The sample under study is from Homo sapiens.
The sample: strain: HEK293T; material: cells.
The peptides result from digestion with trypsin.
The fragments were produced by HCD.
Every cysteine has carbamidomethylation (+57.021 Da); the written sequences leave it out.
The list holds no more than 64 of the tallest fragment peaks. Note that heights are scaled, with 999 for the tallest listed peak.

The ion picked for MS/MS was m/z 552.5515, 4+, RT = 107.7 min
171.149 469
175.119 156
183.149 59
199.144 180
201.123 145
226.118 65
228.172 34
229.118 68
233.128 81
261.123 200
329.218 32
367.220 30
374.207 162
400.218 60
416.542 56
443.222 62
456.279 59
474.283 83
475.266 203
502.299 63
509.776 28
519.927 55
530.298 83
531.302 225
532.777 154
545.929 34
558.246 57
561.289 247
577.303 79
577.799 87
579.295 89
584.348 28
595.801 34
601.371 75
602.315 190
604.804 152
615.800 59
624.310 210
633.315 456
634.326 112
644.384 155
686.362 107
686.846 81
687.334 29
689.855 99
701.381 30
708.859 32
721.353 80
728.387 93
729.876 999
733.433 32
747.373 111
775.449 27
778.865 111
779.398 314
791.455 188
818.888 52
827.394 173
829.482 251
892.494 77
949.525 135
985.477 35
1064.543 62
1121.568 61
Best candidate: VKPYIIDLGSGN(+0.98)GTFLNNKR
Match confidence: confident
Modifications: deamidation on N12
Formula: C99H159N27O30
Matched intensity: 44%
Bond coverage: 14 of 19
From protein: Smad nuclear-interacting protein 1 (SNIP1, Q8TAD8)
Observed mass: 2206.177 Da
Order not fixed by the main ion series: V1-K2, P3-I5, N17-K19
Annotation: 633.315 y12^2+, 829.482 b7, 561.289 y10^2+, 531.302 y4, 624.310 y12-18^2+, 475.266 y8^2+, 602.315 int(PYIID), 791.455 y6, 374.207 int(PYI), 175.119 y1, 644.384 y5, 532.777 y9^2+, 604.804 y11^2+, 949.525 y8, 747.373 y14^2+, 689.855 y13^2+, 892.494 y7, 601.371 b5, 502.299 int(KPYI), 1064.543 y9, 1121.568 y10, 228.172 b2, 595.801 y11-18^2+, 708.859 b14^2+, 584.348 b5-17